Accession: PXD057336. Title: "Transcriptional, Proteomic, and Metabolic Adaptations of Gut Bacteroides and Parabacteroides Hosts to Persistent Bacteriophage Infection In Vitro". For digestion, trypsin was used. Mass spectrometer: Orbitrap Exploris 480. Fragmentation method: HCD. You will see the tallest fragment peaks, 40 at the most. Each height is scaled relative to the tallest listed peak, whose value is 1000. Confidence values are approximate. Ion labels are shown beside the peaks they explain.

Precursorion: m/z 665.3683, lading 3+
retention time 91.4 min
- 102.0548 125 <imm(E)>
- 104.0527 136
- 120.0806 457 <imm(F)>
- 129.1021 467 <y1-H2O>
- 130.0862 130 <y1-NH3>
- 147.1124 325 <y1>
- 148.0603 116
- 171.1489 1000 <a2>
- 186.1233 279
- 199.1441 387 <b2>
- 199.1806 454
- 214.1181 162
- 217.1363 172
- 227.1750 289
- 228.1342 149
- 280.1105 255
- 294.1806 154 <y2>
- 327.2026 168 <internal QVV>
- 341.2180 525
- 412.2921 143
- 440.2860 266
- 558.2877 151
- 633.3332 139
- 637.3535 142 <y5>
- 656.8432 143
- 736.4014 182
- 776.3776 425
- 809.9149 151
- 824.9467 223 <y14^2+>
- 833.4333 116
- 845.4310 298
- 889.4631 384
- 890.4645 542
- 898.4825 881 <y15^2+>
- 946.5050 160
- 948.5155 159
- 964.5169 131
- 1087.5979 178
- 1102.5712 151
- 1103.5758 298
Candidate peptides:
* VVFSNLQDKQVVTELFK (prob. 0.90)
Elemental formula: C92H148N22O27 | Explained intensity: 40% | Source protein: Large ribosomal subunit protein bL17 (rplQ, A0A139L2S4) | Residues: 65-81 | Neutral mass: 1993.083 Da
Likely co-fragmented peptide: IINVLGSDGKLAE (2+, m/z 664.87): y1 148.0603, b2 227.1750, b3 341.2180, b4 440.2860, y8 776.3776, y9 889.4631, y11 1102.5712